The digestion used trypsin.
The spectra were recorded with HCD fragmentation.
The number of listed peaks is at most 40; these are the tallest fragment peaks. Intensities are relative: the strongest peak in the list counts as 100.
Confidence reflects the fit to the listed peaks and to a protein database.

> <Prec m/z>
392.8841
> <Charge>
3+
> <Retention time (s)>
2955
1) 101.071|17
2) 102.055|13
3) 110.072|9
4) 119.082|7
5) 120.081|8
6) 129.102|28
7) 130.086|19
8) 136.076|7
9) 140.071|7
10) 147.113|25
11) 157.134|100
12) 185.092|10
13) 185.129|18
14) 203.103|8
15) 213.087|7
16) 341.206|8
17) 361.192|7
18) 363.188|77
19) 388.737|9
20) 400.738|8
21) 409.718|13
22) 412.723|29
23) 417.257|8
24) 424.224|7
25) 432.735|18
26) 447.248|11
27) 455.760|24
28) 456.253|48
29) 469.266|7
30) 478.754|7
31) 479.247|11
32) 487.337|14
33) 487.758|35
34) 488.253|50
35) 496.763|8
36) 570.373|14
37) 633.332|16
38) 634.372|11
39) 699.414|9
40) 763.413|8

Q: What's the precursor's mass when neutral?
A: A neutral mass of 1175.630 Da follows from (m/z − 1.00728) × 3.

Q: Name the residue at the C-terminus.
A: Lysine (K)

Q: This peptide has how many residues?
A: 10 amino acid residues.

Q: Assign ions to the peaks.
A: 157.134: a2, 488.253: y8-NH3++, 487.758: y8-H2O++, 129.102: y1-H2O, 147.113: y1, 130.086: y1-NH3, 185.129: b2, 432.735: y7++, 101.071: Q immonium, 570.373: y5-CH4SO, 487.337: y4, 102.055: E immonium, 634.372: y5, 699.414: y6-CH4SO, 400.738: y7-CH4SO++, 496.763: y8++, 763.413: y6, 424.224: y7-NH3++

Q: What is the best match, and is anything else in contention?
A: ALQTEM(+15.99)ARIK
Confidence: very high

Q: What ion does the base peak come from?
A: Peak at m/z 157.134, assigned a2: the first 2 residues (AL), charge 1+, minus CO.

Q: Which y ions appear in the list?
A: y1, y4, y5, y6, y7 and y8.

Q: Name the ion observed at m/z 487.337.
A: At m/z 487.337 the ion is y4, which denotes the last 4 residues (ARIK), charge 1+.